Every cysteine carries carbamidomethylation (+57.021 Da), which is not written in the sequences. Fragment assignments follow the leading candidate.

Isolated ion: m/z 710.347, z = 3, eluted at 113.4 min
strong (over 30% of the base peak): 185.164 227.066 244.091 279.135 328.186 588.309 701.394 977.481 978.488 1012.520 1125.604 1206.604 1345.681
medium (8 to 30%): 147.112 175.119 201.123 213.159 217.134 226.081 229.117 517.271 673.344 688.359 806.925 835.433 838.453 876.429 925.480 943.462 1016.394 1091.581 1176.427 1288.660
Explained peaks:
- y1+, 175.119
- internal LS, 201.123
- b2-H2O+, 226.081
- b2-NH3+, 227.066
- internal VE, 229.117
- b2+, 244.091
- y4+, 517.271
- y5+, 588.309
- y12++, 673.344
- y6+, 701.394
- y15++, 806.925
- y16++, 835.433
- y7+, 838.453
- y8+, 925.480
- y18++, 943.462
- y9+, 1012.520
- y10+, 1125.604
- y11+, 1288.660
- y12+, 1345.681
Peptide call: DQTDGPGLGYLSSHIANVER
Chance of being right: 0.99
Molecular formula: C90H141N27O33; Theoretical neutral mass: 2128.0185 Da; Matched intensity: 60%; Bonds covered: 13 of 19; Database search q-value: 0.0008; Neutral mass: 2128.019 Da; Termini: one end was not made by the enzyme

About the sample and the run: Proteins were proteolysed with trypsin. Spectra were acquired on Q Exactive Plus.